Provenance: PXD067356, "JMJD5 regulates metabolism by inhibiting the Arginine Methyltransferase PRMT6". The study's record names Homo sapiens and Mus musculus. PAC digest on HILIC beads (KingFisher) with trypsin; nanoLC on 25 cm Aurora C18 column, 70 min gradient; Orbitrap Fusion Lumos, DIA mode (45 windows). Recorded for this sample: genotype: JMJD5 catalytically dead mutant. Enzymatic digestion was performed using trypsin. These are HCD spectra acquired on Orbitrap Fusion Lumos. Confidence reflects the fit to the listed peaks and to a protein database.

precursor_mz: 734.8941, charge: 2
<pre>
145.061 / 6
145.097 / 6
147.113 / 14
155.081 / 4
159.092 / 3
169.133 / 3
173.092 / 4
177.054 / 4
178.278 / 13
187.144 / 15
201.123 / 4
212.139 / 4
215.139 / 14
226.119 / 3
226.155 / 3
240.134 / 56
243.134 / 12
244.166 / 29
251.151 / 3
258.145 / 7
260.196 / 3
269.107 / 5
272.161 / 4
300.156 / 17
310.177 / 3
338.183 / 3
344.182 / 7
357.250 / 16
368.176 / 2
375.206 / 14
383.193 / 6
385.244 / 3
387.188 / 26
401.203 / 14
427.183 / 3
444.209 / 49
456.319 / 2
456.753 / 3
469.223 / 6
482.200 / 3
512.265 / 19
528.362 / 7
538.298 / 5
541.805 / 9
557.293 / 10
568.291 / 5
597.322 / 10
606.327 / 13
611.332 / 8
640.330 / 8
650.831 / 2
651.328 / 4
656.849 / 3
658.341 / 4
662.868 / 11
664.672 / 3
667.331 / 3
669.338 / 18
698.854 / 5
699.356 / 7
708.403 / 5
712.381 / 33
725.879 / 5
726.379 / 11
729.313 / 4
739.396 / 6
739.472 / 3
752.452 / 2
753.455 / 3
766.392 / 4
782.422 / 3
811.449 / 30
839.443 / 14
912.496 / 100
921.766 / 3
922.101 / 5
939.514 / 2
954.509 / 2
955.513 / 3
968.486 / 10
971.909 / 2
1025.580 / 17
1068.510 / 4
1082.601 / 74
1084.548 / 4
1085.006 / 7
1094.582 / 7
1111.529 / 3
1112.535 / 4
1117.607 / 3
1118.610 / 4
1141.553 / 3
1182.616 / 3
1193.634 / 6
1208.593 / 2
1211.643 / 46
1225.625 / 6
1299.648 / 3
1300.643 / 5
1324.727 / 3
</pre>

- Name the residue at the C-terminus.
  Residue: lysine (K).

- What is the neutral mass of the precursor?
  It is 1467.774 Da, since (m/z − 1.00728) × 2 gives that value.

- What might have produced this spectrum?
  {"[+43.0058]-TIEGITVTVHMPK": "strong, 90%"}

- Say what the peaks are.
  145.061 [b1], 147.113 [y1], 187.144 [internal-IT-CO], 201.123 [internal-TV], 215.139 [internal-IT], 226.155 [y2-H2O], 240.134 [b2-H2O], 243.134 [internal-IE], 244.166 [y2], 258.145 [b2], 269.107 [internal-HM], 272.161 [internal-GIT], 300.156 [internal-IEG], 338.183 [internal-TVH], 368.176 [internal-VHM], 375.206 [y3], 387.188 [b3], 401.203 [internal-EGIT], 444.209 [b4], 456.753 [y8 2+], 469.223 [internal-TVHM], 512.265 [y4], 541.805 [y10 2+], 557.293 [b5], 597.322 [y11-H2O 2+], 606.327 [y11 2+], 611.332 [y5], 640.330 [b6-H2O], 658.341 [b6], 662.868 [y12 2+], 712.381 [y6], 726.379 [p-NH3 2+], 739.396 [b7-H2O], 811.449 [y7], 912.496 [y8], 939.514 [b9-H2O], 1025.580 [y9], 1082.601 [y10], 1094.582 [b10], 1193.634 [y11-H2O], 1211.643 [y11], 1225.625 [b11], 1324.727 [y12]

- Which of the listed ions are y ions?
  y1, y2, y3, y4, y5, y6, y7, y8, y9, y10, y11 and y12.